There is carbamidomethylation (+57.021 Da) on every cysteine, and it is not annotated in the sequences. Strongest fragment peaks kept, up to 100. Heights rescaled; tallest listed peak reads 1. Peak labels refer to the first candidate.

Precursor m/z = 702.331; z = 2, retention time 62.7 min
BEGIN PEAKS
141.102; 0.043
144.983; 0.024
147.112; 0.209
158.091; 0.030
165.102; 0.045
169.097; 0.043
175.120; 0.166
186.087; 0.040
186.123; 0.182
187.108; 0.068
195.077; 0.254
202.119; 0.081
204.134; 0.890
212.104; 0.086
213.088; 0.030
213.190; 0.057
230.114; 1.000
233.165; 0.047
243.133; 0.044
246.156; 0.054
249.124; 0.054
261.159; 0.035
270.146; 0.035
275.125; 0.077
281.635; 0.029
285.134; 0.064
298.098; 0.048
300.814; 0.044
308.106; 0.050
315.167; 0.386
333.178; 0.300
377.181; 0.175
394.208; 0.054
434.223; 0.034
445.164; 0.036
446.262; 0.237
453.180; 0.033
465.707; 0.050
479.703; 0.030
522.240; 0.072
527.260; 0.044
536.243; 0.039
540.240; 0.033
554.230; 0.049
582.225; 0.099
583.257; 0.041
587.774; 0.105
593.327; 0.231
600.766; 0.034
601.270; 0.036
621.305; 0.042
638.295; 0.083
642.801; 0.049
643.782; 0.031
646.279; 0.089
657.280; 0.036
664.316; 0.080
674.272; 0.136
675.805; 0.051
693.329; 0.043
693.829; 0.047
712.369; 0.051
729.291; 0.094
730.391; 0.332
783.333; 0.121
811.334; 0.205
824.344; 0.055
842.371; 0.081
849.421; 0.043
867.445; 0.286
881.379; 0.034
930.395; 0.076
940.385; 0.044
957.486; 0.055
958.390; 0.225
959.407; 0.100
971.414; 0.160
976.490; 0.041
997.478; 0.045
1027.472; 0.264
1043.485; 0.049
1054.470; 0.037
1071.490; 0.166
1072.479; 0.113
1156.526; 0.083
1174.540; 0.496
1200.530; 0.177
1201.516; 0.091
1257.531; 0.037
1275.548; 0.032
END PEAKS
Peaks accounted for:
ion	m/z
y1	147.11
y2	204.13
y3	333.18
y4	446.26
y5	593.33
y6	730.39
y7	867.45
y7++	434.22
y8	1027.47
y9	1174.54
y9++	587.77
b2	230.11
b3	377.18
b5	674.27
b6	811.33
b7	958.39
b7++	479.70
b8	1071.49
b8++	536.24
b9	1200.53
b9++	600.77
b10	1257.53
y2-H2O	186.12
y2-NH3	187.11
y3-H2O	315.17
y6-H2O	712.37
y7-H2O	849.42
y9-H2O	1156.53
y10-H2O++	642.80
b2-H2O	212.10
b2-NH3	213.09
b7-H2O	940.39
b8-NH3	1054.47
a2	202.12
a5	646.28
a6	783.33
a8	1043.49
precursor-H2O++	693.33
precursor-NH3++	693.83
int FL-CO	233.17
int LE	243.13
int FL	261.16
int HH	275.13
int HF	285.13
int CH	298.10
int FC	308.11
int FCH	445.16
int HFLE	527.26
int FCHH	582.23
b9++ 13C	601.27
ID: TQFCHHFLEGK
Estimated confidence: firm
Could also be: none
Monoisotopic mass: 1402.6452 Da
Explained intensity: 75%
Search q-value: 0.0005
From protein: Protein disulfide-isomerase (P4hb, P04785)
Protein positions: 342-352
Organism: Rattus norvegicus
Neutral mass: 1402.647 Da
Specificity: one end was not made by the enzyme
Order taken from the database: T1-Q2

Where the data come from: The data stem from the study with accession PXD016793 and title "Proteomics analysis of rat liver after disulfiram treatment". The sample was taken from Rattus norvegicus. Recorded for this sample: strain: Sprague-Dawley; material: liver; treatment: disulfiram; dose: 100 mg/kg body weight; medium: standard diet; time: 12 weeks. Enzyme used for proteolysis: trypsin. The spectra come from Q Exactive, and fragmentation was by HCD.